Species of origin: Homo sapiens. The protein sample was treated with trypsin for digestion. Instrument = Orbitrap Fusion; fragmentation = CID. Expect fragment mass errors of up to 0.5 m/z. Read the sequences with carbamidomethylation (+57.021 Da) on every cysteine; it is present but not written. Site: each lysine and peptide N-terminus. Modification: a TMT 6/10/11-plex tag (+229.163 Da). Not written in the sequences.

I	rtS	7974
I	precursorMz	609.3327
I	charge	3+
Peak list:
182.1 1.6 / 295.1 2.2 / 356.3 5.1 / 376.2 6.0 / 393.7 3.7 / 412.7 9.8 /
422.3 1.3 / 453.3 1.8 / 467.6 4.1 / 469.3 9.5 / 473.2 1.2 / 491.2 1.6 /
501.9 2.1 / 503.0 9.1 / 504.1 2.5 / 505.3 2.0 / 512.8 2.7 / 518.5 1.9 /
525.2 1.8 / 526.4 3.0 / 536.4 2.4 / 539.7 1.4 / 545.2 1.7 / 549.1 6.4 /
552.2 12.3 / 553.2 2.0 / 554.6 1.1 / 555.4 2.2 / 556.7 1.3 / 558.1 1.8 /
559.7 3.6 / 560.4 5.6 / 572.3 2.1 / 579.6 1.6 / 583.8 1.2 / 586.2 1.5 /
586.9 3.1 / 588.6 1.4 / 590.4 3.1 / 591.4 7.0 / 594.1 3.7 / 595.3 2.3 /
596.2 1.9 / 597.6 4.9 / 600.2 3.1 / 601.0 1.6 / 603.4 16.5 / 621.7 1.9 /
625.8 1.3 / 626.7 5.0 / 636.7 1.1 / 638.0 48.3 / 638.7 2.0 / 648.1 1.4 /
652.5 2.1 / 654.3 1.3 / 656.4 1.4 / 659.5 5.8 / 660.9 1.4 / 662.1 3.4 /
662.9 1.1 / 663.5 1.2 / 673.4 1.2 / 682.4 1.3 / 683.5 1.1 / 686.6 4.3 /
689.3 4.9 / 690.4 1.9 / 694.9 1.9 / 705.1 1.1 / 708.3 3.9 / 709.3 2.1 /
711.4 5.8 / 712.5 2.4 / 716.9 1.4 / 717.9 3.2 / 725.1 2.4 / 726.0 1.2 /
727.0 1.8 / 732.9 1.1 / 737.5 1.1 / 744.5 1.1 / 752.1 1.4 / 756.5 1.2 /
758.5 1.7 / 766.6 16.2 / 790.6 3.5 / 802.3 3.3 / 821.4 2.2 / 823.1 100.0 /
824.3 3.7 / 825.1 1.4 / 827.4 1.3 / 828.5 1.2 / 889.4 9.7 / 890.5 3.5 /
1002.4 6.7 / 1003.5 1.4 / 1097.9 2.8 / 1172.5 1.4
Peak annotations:
  295.1 y2
  412.7 b6++
  469.3 b7++
  501.9 y8++
  512.8 b8++
  526.4 b3
  552.2 y4
  553.2 y4 iso1
  586.9 y10++
  603.4 precursor-H2O+++
  638.0 b10++
  686.6 b11++
  689.3 y5
  690.4 y5 iso1
  711.4 b5
  712.5 b5 iso1
  766.6 b12++
  802.3 y6
  823.1 b13++
  889.4 y7
  890.5 y7 iso1
  1002.4 y8
  1003.5 y8 iso1
Best candidate: APQQGLLSLHPCLY
Conf.: 99%
Modifications: only the fixed ones
Formula: C80[13C]4H133N20[15N]O22S
Error: +0.2 ppm
Share of listed intensity explained: 60%
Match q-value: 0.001
Protein match: Laminin subunit alpha-5 (LAMA5, O15230)
Protein positions: 1134-1147
Protein's organism: Homo sapiens
Neutral mass: 1824.976 Da
Cleavage: one end was not made by the enzyme